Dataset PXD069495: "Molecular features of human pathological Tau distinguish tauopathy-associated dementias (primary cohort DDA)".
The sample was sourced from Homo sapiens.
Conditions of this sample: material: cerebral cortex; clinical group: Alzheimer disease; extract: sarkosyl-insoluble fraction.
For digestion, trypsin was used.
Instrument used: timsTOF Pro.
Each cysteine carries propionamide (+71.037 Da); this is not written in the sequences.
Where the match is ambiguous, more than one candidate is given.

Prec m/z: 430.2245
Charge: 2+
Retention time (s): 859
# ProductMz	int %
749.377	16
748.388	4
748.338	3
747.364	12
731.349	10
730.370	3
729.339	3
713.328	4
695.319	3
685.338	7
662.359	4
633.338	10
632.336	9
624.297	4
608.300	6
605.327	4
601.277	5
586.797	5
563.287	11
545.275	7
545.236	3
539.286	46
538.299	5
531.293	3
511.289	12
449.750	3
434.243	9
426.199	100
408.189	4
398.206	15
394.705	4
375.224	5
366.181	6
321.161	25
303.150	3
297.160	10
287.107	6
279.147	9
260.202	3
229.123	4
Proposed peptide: QS[Dehydrated]VELCK (favoured, 70%)
Measured neutral mass: 858.434 Da
Annotated peaks: 279.147 -> b3-H2O+, 297.160 -> b3+, 303.150 -> y2-H2O+, 321.161 -> y2+, 398.206 -> a4+, 408.189 -> b4-H2O+, 426.199 -> b4+, 434.243 -> y3+, 511.289 -> a5+, 539.286 -> b5+, 545.275 -> y4-H2O+, 563.287 -> y4+, 662.359 -> y5+, 685.338 -> a6+, 695.319 -> b6-H2O+, 713.328 -> b6+